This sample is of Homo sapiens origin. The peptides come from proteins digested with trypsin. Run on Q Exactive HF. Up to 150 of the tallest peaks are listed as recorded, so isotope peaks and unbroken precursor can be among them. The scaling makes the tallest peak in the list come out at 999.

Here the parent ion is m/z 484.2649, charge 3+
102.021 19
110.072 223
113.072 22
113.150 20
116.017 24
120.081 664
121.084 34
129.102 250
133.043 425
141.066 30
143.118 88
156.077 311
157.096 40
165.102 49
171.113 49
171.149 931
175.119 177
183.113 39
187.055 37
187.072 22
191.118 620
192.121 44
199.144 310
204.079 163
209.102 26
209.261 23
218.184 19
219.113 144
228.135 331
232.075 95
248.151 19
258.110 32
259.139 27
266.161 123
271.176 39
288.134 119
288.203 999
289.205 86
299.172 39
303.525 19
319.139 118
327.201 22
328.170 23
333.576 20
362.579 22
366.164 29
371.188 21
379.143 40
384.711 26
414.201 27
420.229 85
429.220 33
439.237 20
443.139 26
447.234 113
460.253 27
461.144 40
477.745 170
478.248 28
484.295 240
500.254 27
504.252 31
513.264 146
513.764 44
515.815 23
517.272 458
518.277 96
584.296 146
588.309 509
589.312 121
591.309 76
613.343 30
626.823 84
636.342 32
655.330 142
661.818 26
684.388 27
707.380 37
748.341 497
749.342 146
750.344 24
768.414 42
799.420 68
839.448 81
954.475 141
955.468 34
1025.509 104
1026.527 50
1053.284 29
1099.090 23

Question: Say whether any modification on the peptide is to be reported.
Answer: Yes, as follows: deamidation on N7.

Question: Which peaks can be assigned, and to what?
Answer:
- 156.077: y1
- 319.139: y2
- 447.234: y3
- 584.296: y4
- 655.330: y5
- 328.170: y5++
- 768.414: y6
- 384.711: y6++
- 839.448: y7
- 420.229: y7++
- 954.475: y8
- 477.745: y8++
- 1025.509: y9
- 513.264: y9++
- 591.309: y11++
- 626.823: y12++
- 199.144: b2
- 327.201: b4
- 171.149: a2
- 228.135: int VAG
- 258.110: int AN(deam)A
- 299.172: int AGVA
- 110.072: H immonium
- 478.248: y8++ M+1
- 513.764: y9++ M+1

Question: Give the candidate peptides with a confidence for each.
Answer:
  VVAGVAN(deam)ALAHKYH	high, 99%

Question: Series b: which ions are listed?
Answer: b2 and b4.

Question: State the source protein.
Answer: Hemoglobin subunit delta (HBD, P02042), residues 134 to 147 (not unique: other genes encoding it, 1).

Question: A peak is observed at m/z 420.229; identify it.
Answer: m/z 420.229 is due to y7++, that is, the last 7 residues (ALAHKYH), charge 2+.